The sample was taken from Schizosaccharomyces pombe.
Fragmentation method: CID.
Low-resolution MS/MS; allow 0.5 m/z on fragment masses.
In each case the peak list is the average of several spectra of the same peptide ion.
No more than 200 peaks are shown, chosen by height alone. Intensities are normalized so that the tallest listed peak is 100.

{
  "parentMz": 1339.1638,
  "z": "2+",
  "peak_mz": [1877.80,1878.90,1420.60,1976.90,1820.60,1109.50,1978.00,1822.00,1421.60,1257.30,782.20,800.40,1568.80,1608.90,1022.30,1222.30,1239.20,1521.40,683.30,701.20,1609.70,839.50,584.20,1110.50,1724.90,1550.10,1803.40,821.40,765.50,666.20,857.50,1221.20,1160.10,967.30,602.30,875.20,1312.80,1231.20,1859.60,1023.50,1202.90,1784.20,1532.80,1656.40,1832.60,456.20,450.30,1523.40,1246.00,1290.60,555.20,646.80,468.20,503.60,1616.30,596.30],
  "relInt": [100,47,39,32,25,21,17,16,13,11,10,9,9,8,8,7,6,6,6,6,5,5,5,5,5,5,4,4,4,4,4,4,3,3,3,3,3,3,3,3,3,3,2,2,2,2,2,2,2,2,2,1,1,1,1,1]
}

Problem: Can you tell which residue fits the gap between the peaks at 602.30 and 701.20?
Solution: The interval measures 98.90 and matches valine (V), residue mass 99.07.

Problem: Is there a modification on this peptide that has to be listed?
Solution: None.

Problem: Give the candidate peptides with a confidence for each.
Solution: SEQTGVVVGPDSTPTLSFTSGSEGIPK (very strong)

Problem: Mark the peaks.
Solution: 1877.80 is y19, 1878.90 is y19 isotope, 1420.60 is y14, 1976.90 is y20, 1820.60 is y18, 1109.50 is y11, 1978.00 is y20 isotope, 1421.60 is y14 isotope, 1257.30 is b13, 782.20 is b8-H2O, 800.40 is b8, 1568.80 is b16, 1608.90 is y16, 1022.30 is y10, 683.30 is b7-H2O, 701.20 is b7, 839.50 is b9-H2O, 584.20 is b6-H2O, 1110.50 is y11 isotope, 602.30 is b6, 875.20 is y9, 1231.20 is y25++

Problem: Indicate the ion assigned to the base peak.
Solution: mz=1877.80; ion=y19; description=the last 19 residues (GPDSTPTLSFTSGSEGIPK), charge 1+

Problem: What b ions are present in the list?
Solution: b6, b7, b8, b13 and b16.

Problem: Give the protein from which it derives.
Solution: L-2-aminoadipate reductase (lys1, P40976), residues 447 to 473.